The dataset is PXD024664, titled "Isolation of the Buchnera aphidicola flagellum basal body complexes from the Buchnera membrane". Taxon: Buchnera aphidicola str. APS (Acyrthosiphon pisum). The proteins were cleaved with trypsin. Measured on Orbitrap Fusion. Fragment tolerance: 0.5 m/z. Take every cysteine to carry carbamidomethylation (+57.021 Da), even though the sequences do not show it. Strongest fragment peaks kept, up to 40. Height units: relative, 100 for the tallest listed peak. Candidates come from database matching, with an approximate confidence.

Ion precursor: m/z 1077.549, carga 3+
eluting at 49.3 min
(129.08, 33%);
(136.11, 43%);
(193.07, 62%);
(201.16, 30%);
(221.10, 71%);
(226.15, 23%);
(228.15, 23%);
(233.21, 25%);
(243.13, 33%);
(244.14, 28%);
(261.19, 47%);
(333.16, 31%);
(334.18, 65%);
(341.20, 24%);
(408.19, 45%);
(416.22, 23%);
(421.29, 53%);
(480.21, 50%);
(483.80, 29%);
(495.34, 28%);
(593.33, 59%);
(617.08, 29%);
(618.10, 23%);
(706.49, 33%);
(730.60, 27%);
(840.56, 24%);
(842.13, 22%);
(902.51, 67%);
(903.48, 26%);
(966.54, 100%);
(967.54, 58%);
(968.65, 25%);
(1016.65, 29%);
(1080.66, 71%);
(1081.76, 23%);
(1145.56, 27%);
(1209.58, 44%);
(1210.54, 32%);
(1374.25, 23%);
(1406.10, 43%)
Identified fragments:
129.08: y1-H2O
136.11: immonium Y
193.07: a2
221.10: b2
333.16: y3
334.18: b3
341.20: b6^2
421.29: b4
480.21: y4
483.80: y8^2
593.33: y5
706.49: y6
966.54: y8
967.54: y8 13C
1080.66: y9
1081.76: y9 13C
1145.56: y20^2
1209.58: y10
1210.54: y10 13C
1406.10: y24^2
Candidate: GYLSPYFINKPETGIVELENPYILM[Oxidation]ADK, probability 90%
Modified residues: oxidation on M25
Molecular formula: C150H228N32O45S
Calculated mass: 3229.6257 Da
Matched intensity: 61%
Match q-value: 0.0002